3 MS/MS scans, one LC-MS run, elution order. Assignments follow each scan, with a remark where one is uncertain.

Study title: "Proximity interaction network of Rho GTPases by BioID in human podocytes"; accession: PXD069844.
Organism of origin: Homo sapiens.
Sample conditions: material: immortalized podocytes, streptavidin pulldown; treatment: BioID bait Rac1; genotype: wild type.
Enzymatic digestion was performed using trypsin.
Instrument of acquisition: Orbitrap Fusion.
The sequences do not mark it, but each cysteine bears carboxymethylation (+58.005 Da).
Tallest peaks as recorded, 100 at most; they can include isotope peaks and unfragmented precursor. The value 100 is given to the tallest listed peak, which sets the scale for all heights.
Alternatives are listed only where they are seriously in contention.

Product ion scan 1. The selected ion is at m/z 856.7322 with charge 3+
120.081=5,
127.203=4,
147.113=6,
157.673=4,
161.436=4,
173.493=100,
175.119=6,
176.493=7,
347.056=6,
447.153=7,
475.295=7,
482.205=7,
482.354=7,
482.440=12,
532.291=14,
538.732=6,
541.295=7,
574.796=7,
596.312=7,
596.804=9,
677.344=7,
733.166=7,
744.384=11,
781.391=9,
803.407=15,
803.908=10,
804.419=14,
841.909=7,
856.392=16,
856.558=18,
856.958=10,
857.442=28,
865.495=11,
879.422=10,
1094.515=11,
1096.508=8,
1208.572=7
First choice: no confident match
Observed mass: 2567.175 Da

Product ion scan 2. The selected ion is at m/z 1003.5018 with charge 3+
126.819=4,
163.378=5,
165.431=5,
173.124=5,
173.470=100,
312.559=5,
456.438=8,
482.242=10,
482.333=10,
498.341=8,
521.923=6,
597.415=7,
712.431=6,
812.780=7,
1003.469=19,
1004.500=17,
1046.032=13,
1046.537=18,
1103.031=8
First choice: VSSSSELDLPSGDHCEAGLLQLDVPLLR, 0.60 / something unlisted, 0.40
Observed mass: 3007.484 Da
Assigned peaks: 498.341 is y(4), 597.415 is y(5), 712.431 is y(6), 1046.032 is y(19)(2+), 1046.537 is y(19)(2+) iso1

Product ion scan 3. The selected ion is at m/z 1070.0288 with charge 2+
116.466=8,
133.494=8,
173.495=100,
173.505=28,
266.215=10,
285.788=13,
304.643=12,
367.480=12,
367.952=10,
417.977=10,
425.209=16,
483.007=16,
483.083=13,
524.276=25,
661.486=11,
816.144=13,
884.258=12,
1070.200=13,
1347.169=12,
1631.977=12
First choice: KSSGFAFDPSVNYSKVYSR, 0.60 / something unlisted, 0.40
Observed mass: 2138.043 Da
Assigned peaks: 425.209 is y(3), 524.276 is y(4)